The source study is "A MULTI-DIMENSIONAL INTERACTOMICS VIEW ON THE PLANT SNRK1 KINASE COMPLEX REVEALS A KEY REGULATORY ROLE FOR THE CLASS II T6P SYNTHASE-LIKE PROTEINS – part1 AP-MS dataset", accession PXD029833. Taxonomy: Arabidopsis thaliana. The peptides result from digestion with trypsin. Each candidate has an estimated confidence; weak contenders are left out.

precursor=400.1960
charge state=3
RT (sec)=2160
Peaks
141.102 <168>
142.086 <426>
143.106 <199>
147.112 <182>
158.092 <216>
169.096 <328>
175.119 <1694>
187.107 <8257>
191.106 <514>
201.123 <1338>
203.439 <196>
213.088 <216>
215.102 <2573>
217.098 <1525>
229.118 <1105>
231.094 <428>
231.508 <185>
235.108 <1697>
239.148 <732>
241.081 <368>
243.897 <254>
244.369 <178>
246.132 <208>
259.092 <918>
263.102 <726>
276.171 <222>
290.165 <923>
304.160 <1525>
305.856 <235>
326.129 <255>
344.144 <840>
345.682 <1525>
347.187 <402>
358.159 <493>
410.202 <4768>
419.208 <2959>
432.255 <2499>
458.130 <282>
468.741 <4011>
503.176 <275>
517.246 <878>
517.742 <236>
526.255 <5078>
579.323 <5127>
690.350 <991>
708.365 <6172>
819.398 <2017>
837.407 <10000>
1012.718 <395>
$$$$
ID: FDVEEFKER
Match confidence: confident
Also possible: -
Chemical formula: C54H79N13O18
Intensity explained: 90%
Backbone bonds with an ion: 8 of 8
Stretches of unproven order: none
Annotation: y1 +R (175.119) | y2 +E (304.160) | y3 +K (432.255) | y4 +F (579.323) | y4(2+) (290.165) | y5 +E (708.365) | y6 +E (837.407) | y6(2+) (419.208) | y7(2+) +V (468.741) | y8(2+) +D (526.255) | b2 +FD (263.102) | y1-NH3 (158.092) | y5-H2O (690.350) | y5-H2O(2+) (345.682) | y6-H2O (819.398) | y6-H2O(2+) (410.202) | y8-H2O(2+) (517.246) | y8-NH3(2+) (517.742) | a2 (235.108) | int. DV-CO (187.107) | int. VE-CO (201.123) | int. DV (215.102) | int. VE (229.118) | int. EE-H2O (241.081) | int. EE (259.092) | int. FK (276.171) | int. DVE (344.144) | int. VEE (358.159)